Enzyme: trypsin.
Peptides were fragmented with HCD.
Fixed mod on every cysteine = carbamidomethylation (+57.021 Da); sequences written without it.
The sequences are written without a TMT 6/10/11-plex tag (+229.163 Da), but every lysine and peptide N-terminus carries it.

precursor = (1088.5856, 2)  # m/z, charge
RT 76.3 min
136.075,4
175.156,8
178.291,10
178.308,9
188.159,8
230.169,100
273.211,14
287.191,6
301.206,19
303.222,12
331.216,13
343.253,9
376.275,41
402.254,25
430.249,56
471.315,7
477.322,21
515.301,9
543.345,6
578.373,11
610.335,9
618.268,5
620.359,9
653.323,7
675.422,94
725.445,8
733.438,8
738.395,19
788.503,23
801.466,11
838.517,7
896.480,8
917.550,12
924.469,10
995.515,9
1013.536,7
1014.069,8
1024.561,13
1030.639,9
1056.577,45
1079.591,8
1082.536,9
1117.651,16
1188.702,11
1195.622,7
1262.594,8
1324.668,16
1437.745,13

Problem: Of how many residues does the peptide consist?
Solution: Residue count: 15.

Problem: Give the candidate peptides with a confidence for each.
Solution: AEPM[Oxidation]QWASLELPTTK 99%

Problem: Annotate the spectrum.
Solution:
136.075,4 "?"
175.156,8 "?"
178.291,10 "?"
178.308,9 "?"
188.159,8 "?"
230.169,100 "tag ion"
273.211,14 "a1"
287.191,6 "?"
301.206,19 "b1"
303.222,12 "?"
331.216,13 "?"
343.253,9 "?"
376.275,41 "y1"
402.254,25 "a2"
430.249,56 "b2"
471.315,7 "?"
477.322,21 "y2"
515.301,9 "?"
543.345,6 "?"
578.373,11 "y3"
610.335,9 "b4-CH4SO"
618.268,5 "?"
620.359,9 "?"
653.323,7 "?"
675.422,94 "y4"
725.445,8 "?"
733.438,8 "?"
738.395,19 "b5-CH4SO"
788.503,23 "y5"
801.466,11 "?"
838.517,7 "?"
896.480,8 "?"
917.550,12 "y6"
924.469,10 "b6-CH4SO"
995.515,9 "b7-CH4SO"
1013.536,7 "?"
1014.069,8 "?"
1024.561,13 "?"
1030.639,9 "y7"
1056.577,45 "?"
1079.591,8 "precursor-H2O++"
1082.536,9 "?"
1117.651,16 "?"
1188.702,11 "y9"
1195.622,7 "b9-CH4SO"
1262.594,8 "?"
1324.668,16 "b10-CH4SO"
1437.745,13 "b11-CH4SO"

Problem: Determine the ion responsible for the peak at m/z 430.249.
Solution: m/z 430.249 is identified as b2, representing the first 2 residues (AE), charge 1+.

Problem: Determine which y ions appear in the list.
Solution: y1, y2, y3, y4, y5, y6, y7 and y9.

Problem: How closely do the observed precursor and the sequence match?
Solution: Theory gives m/z 1088.5898; the error is then -3.9 ppm.